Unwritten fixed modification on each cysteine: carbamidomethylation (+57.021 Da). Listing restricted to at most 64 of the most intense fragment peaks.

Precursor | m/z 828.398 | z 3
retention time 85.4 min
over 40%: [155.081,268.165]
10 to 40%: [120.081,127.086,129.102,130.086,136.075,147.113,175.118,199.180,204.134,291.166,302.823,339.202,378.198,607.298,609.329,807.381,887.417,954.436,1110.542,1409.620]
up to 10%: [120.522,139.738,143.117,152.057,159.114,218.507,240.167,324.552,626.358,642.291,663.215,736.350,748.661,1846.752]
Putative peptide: PGLASNSDFDRNVGVFAETQSSGK
How sure: 99%
Molecular formula: C105H163N31O39
Bonds covered: 11 of 23
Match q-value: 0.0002
Protein match: Exported protein (PMI1199, B4ETS9)
Protein's organism: Proteus mirabilis
Observed mass: 2482.172 Da
Order not shown by the fragments: P1-G2, S5-V13, G14-F16, T19-Q20
Fragment annotation: [(120.08, "immonium F"), (127.09, "a2"), (129.10, "y1-18"), (130.09, "y1-17"), (147.11, "y1"), (155.08, "b2"), (204.13, "y2"), (240.17, "a3"), (268.17, "b3"), (291.17, "y3"), (339.20, "b4"), (378.20, "y4"), (607.30, "y6"), (736.35, "y7"), (807.38, "y8"), (1110.54, "y11")]

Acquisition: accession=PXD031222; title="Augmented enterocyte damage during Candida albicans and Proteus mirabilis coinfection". Organisms in this study: Candida albicans and Proteus mirabilis HI4320. The sample: strain: HI4320; medium: KBM cell culture medium; treatment: none (unconditioned medium); time: 5 h. Enzymatic digestion was performed using trypsin. For these measurements the instrument was Q Exactive HF.